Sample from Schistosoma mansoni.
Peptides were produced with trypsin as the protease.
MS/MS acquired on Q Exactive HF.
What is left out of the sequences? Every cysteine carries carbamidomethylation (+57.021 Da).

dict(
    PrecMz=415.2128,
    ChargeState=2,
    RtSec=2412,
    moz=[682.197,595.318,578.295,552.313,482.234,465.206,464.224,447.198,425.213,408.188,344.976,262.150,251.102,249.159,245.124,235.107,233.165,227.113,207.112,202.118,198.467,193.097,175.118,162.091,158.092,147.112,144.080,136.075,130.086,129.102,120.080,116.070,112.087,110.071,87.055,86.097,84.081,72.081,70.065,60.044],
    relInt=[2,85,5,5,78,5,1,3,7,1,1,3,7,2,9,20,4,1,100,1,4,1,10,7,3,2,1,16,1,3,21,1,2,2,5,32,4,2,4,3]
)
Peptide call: SFLGYSR
Assignment confidence: near certain
Molecular formula: C38H56N10O11; Theoretical neutral mass: 828.4130 Da; Precursor error: -2.4 ppm; Intensity explained: 88%; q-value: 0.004; From protein: ATP synthase subunit g (G4V9I3); Taxon: Schistosoma mansoni; Measured neutral mass: 828.411 Da; Order taken from the database: S1-F2
Interpreted peaks: y1+ = 175.118; y2+ = 262.150; y3+ = 425.213; y4+ = 482.234; y5+ = 595.318; b2+ = 235.107; y1-NH3+ = 158.092; y2-NH3+ = 245.124; y3-NH3+ = 408.188; y4-H2O+ = 464.224; y4-NH3+ = 465.206; y5-NH3+ = 578.295; a1+ = 60.044; a2+ = 207.112; YS internal = 251.102; imm(L/I) = 86.097; imm(R-NH3) = 112.087; imm(F) = 120.080; imm(Y) = 136.075